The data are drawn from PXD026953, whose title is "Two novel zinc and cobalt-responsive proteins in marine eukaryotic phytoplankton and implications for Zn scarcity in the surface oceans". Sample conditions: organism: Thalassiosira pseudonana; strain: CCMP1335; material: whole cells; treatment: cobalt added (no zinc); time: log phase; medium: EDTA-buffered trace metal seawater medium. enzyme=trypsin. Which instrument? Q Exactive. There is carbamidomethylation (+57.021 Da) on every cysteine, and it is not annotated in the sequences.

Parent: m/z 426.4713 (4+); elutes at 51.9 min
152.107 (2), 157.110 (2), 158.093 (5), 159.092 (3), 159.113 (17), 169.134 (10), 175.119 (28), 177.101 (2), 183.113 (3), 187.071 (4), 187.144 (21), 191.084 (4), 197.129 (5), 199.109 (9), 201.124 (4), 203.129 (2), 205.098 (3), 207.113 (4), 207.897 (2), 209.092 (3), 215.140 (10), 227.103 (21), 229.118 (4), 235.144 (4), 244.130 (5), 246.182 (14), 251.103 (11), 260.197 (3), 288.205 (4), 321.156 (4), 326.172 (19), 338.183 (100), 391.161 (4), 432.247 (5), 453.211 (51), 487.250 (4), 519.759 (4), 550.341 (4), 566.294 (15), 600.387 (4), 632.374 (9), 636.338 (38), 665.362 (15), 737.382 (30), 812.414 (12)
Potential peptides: {"KDDKPVEPEVIDYR": "near certain"}
Molecular formula: C75H119N19O26 | Calculated mass: 1701.8574 Da | Mass error: -0.7 ppm | Explained intensity: 59% | Residues whose order the peaks leave open: K1-D2, D3-K4, P5-E7, P8-E9
Fragment ions: y1-H2O at 157.110, y1-NH3 at 158.093, int. PV-CO at 169.134, y1 at 175.119, int. PV at 197.129, int. VE-CO at 201.124, b2-NH3 at 227.103, int. VE at 229.118, b2 at 244.130, y2-NH3 at 321.156, int. PVE at 326.172, y2 at 338.183, y3 at 453.211, b4 at 487.250, b9^2 at 519.759, y4 at 566.294, y5 at 665.362, b7 at 812.414